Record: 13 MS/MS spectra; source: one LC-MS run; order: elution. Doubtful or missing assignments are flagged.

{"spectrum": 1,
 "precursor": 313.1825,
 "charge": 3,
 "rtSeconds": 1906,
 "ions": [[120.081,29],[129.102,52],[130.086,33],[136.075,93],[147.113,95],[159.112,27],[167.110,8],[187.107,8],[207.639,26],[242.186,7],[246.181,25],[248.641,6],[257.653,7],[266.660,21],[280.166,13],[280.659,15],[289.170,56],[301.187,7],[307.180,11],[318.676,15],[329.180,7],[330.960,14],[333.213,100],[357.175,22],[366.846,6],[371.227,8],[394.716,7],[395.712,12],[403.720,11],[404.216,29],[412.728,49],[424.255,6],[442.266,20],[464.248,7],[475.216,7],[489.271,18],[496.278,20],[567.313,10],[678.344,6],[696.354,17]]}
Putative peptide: LKEAYSVK
Probability: 99%
Labelled peaks: 129.102 [y1-18]; 130.086 [y1-17]; 136.075 [imm. Y]; 147.113 [y1]; 159.112 [SV-28 internal]; 167.110 [y3^2+]; 187.107 [SV internal]; 242.186 [b2]; 246.181 [y2]; 248.641 [y4^2+]; 307.180 [parent-18^3+]; 329.180 [KEA internal]; 333.213 [y3]; 371.227 [b3]; 403.720 [y7-18^2+]; 404.216 [y7-17^2+]; 412.728 [y7^2+]; 424.255 [b4-18]; 442.266 [b4]; 496.278 [y4]; 567.313 [y5]; 678.344 [y6-18]; 696.354 [y6]

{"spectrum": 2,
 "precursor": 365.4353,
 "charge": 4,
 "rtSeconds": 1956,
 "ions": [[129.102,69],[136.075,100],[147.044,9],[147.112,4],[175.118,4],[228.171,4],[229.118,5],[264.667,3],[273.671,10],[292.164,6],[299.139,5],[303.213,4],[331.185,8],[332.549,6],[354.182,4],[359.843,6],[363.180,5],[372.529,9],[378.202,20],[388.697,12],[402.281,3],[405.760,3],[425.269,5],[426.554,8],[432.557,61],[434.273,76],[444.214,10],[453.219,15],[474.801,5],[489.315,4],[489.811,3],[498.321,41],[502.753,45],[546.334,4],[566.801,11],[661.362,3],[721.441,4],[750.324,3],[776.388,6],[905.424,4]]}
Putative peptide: YYKVEDDGSVKR
Probability: 99%
Labelled peaks: 136.075 [imm. Y]; 175.118 [y1]; 228.171 [KV internal]; 229.118 [VE internal]; 264.667 [y5-18^2+]; 273.671 [y5^2+]; 292.164 [YK internal]; 299.139 [a2]; 303.213 [y2]; 331.185 [y6^2+]; 378.202 [y10^3+]; 388.697 [y7^2+]; 402.281 [y3]; 432.557 [y11^3+]; 444.214 [y8-18^2+]; 453.219 [y8^2+]; 489.315 [y4]; 502.753 [y9^2+]; 546.334 [y5]; 566.801 [y10^2+]; 661.362 [y6]; 776.388 [y7]; 905.424 [y8]

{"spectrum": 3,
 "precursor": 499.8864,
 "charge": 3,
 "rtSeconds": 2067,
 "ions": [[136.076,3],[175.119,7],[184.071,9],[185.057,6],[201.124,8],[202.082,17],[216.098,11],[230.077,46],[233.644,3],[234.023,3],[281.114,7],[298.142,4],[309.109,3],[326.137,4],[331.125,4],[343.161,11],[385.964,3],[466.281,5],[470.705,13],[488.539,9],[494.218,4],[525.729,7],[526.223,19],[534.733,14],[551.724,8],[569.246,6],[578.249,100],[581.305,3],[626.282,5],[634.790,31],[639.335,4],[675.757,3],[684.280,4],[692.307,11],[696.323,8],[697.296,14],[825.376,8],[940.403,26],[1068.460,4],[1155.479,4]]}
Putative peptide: NDISQDEDDYKR
Probability: 99%
Labelled peaks: 136.076 [imm. Y]; 175.119 [y1]; 201.124 [IS internal]; 202.082 [a2]; 216.098 [SQ internal]; 230.077 [b2]; 233.644 [y3^2+]; 326.137 [b3-17]; 331.125 [SQD internal]; 343.161 [b3]; 466.281 [y3]; 470.705 [y7^2+]; 494.218 [parent-17^3+]; 525.729 [y8-18^2+]; 526.223 [y8-17^2+]; 534.733 [y8^2+]; 569.246 [y9-18^2+]; 578.249 [y9^2+]; 581.305 [y4]; 626.282 [y10-17^2+]; 634.790 [y10^2+]; 692.307 [y11^2+]; 696.323 [y5]; 825.376 [y6]; 940.403 [y7]; 1068.460 [y8]; 1155.479 [y9]

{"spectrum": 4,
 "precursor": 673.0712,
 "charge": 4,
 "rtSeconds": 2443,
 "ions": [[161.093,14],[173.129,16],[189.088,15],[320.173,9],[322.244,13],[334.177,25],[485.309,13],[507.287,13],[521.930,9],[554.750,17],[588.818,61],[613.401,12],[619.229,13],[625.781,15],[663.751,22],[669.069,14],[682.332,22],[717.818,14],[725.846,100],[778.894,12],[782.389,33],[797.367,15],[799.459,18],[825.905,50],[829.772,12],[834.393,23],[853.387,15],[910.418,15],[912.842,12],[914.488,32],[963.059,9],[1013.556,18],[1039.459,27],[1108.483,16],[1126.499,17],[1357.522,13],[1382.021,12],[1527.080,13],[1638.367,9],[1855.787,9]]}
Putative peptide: STLIHGDEGESISLC[Carbamidomethyl]HGQQEIHNK
Probability: 90%
Labelled peaks: 161.093 [a2]; 189.088 [b2]; 521.930 [y13^3+]; 554.750 [b11-18^2+]; 625.781 [y10^2+]; 682.332 [y11^2+]; 725.846 [y12^2+]; 782.389 [y13^2+]; 825.905 [y14^2+]; 834.393 [y22^3+]; 910.418 [b9]; 1039.459 [b10]; 1108.483 [b11-18]; 1126.499 [b11]

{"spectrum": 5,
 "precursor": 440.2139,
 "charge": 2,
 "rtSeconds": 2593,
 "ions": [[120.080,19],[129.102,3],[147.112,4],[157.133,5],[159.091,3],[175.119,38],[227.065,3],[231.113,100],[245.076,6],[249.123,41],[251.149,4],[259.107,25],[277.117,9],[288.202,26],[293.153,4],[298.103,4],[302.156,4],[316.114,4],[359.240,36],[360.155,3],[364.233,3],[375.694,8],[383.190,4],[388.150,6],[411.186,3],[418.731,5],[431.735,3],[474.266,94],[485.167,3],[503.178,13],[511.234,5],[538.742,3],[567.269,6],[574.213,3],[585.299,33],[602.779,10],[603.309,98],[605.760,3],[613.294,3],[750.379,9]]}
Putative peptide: EFEDAIR
Probability: 99%
Labelled peaks: 120.080 [imm. F]; 175.119 [y1]; 227.065 [ED-18 internal]; 245.076 [ED internal]; 249.123 [a2]; 259.107 [b2-18]; 277.117 [b2]; 288.202 [y2]; 293.153 [y5-18^2+]; 298.103 [EDA-18 internal]; 302.156 [y5^2+]; 316.114 [EDA internal]; 359.240 [y3]; 375.694 [y6^2+]; 388.150 [b3-18]; 474.266 [y4]; 503.178 [b4-18]; 574.213 [b5-18]; 585.299 [y5-18]; 603.309 [y5]; 750.379 [y6]

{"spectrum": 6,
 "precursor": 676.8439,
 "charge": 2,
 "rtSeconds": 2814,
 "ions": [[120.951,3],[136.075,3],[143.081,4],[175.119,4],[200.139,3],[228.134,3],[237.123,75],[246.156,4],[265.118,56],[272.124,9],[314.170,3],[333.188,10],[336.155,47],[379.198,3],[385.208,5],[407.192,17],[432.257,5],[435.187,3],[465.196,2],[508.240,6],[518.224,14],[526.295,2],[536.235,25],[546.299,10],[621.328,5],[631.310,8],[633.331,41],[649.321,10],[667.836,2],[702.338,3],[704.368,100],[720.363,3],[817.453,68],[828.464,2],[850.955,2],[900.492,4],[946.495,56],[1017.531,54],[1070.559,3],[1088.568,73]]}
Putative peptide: TYAAEIASNVSAR
Probability: 99%
Labelled peaks: 136.075 [imm. Y]; 143.081 [AA internal]; 175.119 [y1]; 237.123 [a2]; 246.156 [y2]; 265.118 [b2]; 272.124 [AAE internal]; 314.170 [AEI internal]; 333.188 [y3]; 336.155 [b3]; 379.198 [a4]; 385.208 [AAEI internal]; 407.192 [b4]; 432.257 [y4]; 435.187 [YAAE internal]; 508.240 [a5]; 518.224 [b5-18]; 536.235 [b5]; 546.299 [y5]; 621.328 [a6]; 631.310 [b6-18]; 633.331 [y6]; 649.321 [b6]; 667.836 [parent-18^2+]; 704.368 [y7]; 720.363 [b7]; 817.453 [y8]; 946.495 [y9]; 1017.531 [y10]; 1070.559 [y11-18]; 1088.568 [y11]

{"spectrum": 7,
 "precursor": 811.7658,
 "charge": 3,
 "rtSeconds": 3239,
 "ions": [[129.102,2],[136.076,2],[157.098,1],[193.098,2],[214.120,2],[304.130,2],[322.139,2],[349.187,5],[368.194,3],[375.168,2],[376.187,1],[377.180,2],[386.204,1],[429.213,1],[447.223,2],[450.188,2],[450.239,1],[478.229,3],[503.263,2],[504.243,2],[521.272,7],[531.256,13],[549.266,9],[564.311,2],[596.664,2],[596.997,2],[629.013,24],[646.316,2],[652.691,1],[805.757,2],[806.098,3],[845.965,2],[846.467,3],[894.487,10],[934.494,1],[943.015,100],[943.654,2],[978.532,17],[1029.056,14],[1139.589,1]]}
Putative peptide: MSTKTPINSPKLSSAGPYNQAIK
Probability: 60%
Labelled peaks: 129.102 [y1-18]; 136.076 [imm. Y]; 375.168 [PYN internal]; 521.272 [a5]; 531.256 [b5-18]; 549.266 [b5]; 646.316 [b6]; 805.757 [parent-18^3+]; 806.098 [parent-17^3+]; 894.487 [y17^2+]; 934.494 [y18-17^2+]; 943.015 [y18^2+]

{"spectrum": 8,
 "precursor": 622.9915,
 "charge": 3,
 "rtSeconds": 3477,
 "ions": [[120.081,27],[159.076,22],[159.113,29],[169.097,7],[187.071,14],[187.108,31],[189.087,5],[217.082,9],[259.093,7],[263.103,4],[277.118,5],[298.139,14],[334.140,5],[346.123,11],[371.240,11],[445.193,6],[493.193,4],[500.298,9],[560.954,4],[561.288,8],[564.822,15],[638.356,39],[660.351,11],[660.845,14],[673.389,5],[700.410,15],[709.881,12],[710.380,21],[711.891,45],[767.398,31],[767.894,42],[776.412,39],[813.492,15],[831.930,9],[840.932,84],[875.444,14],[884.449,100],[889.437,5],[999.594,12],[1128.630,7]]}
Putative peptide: VSEEFFESVLSNKPVR
Probability: 99%
Labelled peaks: 120.081 [imm. F]; 159.113 [a2]; 169.097 [b2-18]; 187.108 [b2]; 189.087 [SE-28 internal]; 217.082 [SE internal]; 259.093 [EE internal]; 277.118 [EF internal]; 298.139 [b3-18]; 346.123 [SEE internal]; 371.240 [y3]; 445.193 [b4]; 493.193 [SEEF internal]; 500.298 [y9^2+]; 560.954 [y14^3+]; 561.288 [y14^3+ isotope]; 564.822 [y10^2+]; 638.356 [y11^2+]; 700.410 [y6]; 711.891 [y12^2+]; 767.894 [y13-17^2+]; 776.412 [y13^2+]; 813.492 [y7]; 831.930 [y14-18^2+]; 840.932 [y14^2+]; 875.444 [y15-18^2+]; 884.449 [y15^2+]; 999.594 [y9]; 1128.630 [y10]

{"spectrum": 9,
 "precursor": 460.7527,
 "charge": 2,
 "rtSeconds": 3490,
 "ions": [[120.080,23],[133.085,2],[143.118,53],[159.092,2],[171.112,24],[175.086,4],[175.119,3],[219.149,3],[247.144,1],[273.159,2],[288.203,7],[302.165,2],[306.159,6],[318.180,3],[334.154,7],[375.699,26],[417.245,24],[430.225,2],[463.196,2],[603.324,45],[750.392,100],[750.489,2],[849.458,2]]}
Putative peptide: AVFWEIR
Probability: 99%
Labelled peaks: 120.080 [imm. F]; 143.118 [a2]; 159.092 [imm. W]; 171.112 [b2]; 175.119 [y1]; 219.149 [VF-28 internal]; 247.144 [VF internal]; 288.203 [y2]; 302.165 [y4^2+]; 306.159 [FW-28 internal]; 318.180 [b3]; 334.154 [FW internal]; 375.699 [y5^2+]; 417.245 [y3]; 463.196 [FWE internal]; 603.324 [y4]; 750.392 [y5]; 849.458 [y6]

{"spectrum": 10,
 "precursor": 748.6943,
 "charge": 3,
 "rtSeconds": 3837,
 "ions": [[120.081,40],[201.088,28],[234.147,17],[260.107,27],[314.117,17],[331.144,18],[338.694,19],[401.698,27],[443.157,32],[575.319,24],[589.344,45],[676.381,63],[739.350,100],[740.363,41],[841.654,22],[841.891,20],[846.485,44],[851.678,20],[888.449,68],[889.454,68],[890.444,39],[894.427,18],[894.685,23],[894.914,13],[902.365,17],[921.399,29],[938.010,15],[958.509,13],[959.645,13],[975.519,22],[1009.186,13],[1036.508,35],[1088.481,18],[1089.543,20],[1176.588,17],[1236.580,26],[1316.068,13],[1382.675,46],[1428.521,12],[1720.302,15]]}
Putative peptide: NANTSFTNAFSNEGISPGFLR
Probability: 90%
Labelled peaks: 120.081 [imm. F]; 338.694 [y6^2+]; 589.344 [y5]; 676.381 [y6]; 846.485 [y8]; 921.399 [b9]; 958.509 [y9-17]; 975.519 [y9]; 1176.588 [y11]

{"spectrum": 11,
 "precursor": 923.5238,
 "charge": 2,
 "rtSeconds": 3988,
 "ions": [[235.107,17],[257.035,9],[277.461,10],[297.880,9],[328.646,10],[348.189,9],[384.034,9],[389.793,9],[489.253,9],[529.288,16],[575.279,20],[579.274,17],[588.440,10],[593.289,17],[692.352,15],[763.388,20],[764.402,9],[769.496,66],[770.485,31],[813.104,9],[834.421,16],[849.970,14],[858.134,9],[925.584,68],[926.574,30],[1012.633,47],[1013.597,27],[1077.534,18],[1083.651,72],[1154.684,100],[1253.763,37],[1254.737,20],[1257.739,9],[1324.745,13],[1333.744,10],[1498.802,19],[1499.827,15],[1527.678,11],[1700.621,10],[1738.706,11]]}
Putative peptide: YAISSAVAASGVPSLLLAR
Probability: 90%
Labelled peaks: 235.107 [b2]; 348.189 [b3]; 575.279 [b6-18]; 593.289 [b6]; 692.352 [b7]; 763.388 [b8]; 769.496 [y7]; 834.421 [b9]; 925.584 [y9]; 1012.633 [y10]; 1083.651 [y11]; 1154.684 [y12]; 1253.763 [y13]

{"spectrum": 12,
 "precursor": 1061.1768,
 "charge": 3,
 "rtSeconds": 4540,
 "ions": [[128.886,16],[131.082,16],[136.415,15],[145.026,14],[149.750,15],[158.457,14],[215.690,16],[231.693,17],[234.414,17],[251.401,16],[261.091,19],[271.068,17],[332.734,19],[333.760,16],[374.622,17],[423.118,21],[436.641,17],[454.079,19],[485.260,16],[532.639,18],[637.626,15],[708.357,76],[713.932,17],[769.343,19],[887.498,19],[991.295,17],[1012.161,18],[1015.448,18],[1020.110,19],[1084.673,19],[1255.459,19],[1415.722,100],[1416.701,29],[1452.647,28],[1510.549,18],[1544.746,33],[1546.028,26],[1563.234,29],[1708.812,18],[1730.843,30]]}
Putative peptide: EMILSSSADSSMIVWEPDTNTGIWVVTGR
Probability: 60%
Labelled peaks: 261.091 [b2]; 708.357 [y13^2+]; 887.498 [y8]; 1415.722 [y13]; 1544.746 [y14]; 1730.843 [y15]

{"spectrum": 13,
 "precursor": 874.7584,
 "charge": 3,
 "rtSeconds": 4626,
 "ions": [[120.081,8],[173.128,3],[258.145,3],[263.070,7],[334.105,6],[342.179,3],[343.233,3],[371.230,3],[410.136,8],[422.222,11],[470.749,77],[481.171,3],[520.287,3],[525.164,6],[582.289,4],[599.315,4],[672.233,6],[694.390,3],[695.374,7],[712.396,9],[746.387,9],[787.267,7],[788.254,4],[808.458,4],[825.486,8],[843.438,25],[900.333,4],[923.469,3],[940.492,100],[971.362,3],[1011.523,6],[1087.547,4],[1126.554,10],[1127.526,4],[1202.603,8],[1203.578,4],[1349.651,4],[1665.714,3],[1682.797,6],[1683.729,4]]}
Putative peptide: SLGINNLLDFDFM[Oxidation]DAPPPETLMR
Probability: 99%
Labelled peaks: 120.081 [imm. F]; 173.128 [a2]; 258.145 [b3]; 263.070 [M[Oxidation]D internal]; 334.105 [M[Oxidation]DA internal]; 342.179 [INN internal]; 343.233 [a4]; 371.230 [b4]; 410.136 [DFM[Oxidation] internal]; 422.222 [y7^2+]; 470.749 [y8^2+]; 481.171 [FM[Oxidation]DA internal]; 520.287 [y4]; 525.164 [DFM[Oxidation]D internal]; 582.289 [b6-17]; 599.315 [b6]; 694.390 [b7-18]; 695.374 [b7-17]; 712.396 [b7]; 746.387 [y6]; 808.458 [b8-17]; 825.486 [b8]; 843.438 [y7]; 923.469 [b9-17]; 1011.523 [y9]; 1126.554 [y10]; 1202.603 [b11]; 1349.651 [b12]; 1682.797 [b15]

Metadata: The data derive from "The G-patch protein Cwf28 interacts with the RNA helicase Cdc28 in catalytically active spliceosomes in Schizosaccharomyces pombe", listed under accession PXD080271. Sample organism: Schizosaccharomyces pombe. Sample conditions: strain: h- cwf28-TAP::KanMX4; genotype: Cwf28 C-terminally TAP-tagged; material: tandem affinity purification eluate from cells; treatment: bait: Cwf28-TAP; medium: YE + 5S, 32 °C; extract: tandem affinity purification, tryptic digest. Digestion protease: trypsin. Note that the data were acquired on LTQ Orbitrap Elite with HCD fragmentation.